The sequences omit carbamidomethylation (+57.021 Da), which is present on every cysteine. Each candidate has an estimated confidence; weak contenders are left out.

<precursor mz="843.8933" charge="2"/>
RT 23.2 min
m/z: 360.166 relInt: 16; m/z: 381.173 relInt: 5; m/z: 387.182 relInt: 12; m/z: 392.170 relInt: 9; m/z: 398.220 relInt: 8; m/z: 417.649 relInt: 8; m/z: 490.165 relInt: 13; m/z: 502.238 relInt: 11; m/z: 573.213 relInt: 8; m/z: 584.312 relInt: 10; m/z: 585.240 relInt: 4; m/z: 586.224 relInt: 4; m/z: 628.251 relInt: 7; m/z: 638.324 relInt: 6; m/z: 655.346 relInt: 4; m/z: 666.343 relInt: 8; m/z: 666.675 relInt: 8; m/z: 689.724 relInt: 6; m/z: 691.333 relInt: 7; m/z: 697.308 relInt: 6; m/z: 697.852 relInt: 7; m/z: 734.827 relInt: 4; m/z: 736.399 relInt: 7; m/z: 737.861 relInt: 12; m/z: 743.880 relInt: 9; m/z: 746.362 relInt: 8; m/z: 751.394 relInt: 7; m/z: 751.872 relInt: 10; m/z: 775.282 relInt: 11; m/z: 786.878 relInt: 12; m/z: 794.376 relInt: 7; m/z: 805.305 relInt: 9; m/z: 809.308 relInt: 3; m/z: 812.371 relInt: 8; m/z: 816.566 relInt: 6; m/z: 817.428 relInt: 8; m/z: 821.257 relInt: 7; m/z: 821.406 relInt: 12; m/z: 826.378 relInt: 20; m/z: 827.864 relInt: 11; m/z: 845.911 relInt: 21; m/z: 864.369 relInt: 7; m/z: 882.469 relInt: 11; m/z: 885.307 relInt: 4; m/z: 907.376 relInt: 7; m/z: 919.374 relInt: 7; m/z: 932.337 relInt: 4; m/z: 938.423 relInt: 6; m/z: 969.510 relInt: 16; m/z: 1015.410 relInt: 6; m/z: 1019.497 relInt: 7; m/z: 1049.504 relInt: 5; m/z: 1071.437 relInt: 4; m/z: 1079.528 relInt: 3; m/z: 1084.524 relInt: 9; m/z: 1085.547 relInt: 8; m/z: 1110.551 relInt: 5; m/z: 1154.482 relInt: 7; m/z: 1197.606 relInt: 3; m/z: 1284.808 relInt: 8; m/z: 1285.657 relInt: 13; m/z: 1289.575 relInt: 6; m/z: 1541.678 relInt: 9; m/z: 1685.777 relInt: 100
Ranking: {"NCQSLDSNLASVHNK": 0.99}
Chemical formula: C67H111N23O26S
Theoretical neutral mass: 1685.7791 Da
Share of listed intensity explained: 23%
Measured neutral mass: 1685.772 Da
Residues the ladder does not order: C2-S4, S11-V12, H13-K15
Ion assignments:
m/z 969.51: y(9)
m/z 490.17: b(4)
m/z 786.88: y(14)^2+
m/z 882.47: y(8)
m/z 584.31: y(5)
m/z 1084.52: y(10)
m/z 805.31: b(7)
m/z 398.22: y(3)
m/z 697.85: y(13)-18^2+
m/z 751.39: y(7)-17
m/z 919.37: b(8)
m/z 1289.58: b(12)
m/z 638.32: y(6)-17
m/z 1015.41: b(9)-17
m/z 655.35: y(6)
m/z 585.24: b(5)-18
m/z 586.22: b(5)-17
m/z 1197.61: y(11)

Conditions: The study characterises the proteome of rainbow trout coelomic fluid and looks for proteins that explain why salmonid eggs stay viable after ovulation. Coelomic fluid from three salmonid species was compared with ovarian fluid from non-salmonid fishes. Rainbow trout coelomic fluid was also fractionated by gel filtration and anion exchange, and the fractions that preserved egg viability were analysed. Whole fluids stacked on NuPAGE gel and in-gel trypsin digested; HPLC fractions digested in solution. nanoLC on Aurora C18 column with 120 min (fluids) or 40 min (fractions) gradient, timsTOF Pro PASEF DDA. Digestion was done with trypsin. Acquisition was done on timsTOF Pro.